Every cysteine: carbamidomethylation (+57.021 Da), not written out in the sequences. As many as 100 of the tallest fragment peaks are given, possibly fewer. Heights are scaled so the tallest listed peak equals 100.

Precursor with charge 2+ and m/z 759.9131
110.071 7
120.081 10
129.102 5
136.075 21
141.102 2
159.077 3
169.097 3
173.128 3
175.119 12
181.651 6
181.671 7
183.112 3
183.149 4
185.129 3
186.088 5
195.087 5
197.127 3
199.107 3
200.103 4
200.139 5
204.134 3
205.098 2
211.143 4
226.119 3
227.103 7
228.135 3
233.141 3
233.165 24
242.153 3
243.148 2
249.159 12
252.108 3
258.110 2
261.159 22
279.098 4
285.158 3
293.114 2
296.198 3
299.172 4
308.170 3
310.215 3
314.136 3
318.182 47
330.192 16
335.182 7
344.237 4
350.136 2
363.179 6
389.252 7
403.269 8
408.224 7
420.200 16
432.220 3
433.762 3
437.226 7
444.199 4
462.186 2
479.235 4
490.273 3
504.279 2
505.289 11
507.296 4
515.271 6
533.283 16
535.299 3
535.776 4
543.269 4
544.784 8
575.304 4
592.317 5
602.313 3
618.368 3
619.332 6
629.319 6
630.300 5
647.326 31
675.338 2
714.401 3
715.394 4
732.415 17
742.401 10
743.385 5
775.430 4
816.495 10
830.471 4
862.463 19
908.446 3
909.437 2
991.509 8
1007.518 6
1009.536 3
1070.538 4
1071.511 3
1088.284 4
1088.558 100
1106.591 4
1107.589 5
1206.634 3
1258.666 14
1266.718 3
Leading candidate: IFGLPESSLADTLR (firm)
Modifications: none
Error: +1.8 ppm
Intensity explained: 39%
Cleavages seen: 9 of 13
Species: Mycobacterium tuberculosis
Fragment matches: y1 175.119, y3 389.252, y4 504.279, y7 775.430, y8 862.463, y9 991.509, y10 1088.558, y10++ 544.784, y12 1258.666, b2 261.159, b3 318.182, y10-H2O 1070.538, y10-H2O++ 535.776, y11-H2O++ 592.317, b2-H2O 243.148, a2 233.165, int PES 314.136, immonium F 120.081
Further peaks fit a co-eluting peptide: GQLLVVASDVFVDR, charge 2, m/z 759.42; its peaks: b2 186.088, b3 299.172, y8 908.446, y9 1007.518, y10 1106.591

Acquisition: Organism(s): Mycobacterium tuberculosis H37Rv. Digestion of the proteins employed trypsin. Instrument used: Orbitrap Eclipse.